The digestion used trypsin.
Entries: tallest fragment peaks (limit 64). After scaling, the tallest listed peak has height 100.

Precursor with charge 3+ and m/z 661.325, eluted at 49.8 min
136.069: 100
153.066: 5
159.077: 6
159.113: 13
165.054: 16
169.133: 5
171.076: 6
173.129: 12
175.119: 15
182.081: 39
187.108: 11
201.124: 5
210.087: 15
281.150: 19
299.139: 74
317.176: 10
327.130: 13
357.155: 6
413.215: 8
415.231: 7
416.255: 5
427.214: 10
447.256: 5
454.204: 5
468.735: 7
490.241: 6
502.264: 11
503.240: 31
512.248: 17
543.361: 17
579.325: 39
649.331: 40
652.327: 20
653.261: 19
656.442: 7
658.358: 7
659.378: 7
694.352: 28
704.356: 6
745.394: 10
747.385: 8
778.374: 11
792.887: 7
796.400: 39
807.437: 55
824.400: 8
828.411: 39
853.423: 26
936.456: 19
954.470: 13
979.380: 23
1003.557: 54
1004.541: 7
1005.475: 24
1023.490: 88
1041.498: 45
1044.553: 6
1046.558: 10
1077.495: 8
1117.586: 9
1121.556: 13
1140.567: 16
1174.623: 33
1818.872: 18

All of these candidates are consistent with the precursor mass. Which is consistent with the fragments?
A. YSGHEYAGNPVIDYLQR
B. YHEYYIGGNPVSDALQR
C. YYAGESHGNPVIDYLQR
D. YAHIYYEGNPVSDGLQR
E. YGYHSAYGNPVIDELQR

Answer: C, YYAGESHGNPVIDYLQR. The b and y ions that match come to 10 for A, 3 for B, 13 for C, 3 for D and 4 for E.

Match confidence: 0.90
Peak assignments: 175.12: y1 | 299.14: a2 | 327.13: b2 | 416.26: y3 | 579.33: y4 | 653.26: b6-H2O | 694.35: y5 | 792.89: y14(2+) | 807.44: y6 | 828.41: y15(2+) | 979.38: b9 | 1003.56: y8 | 1117.59: y9 | 1174.62: y10 | 1818.87: y16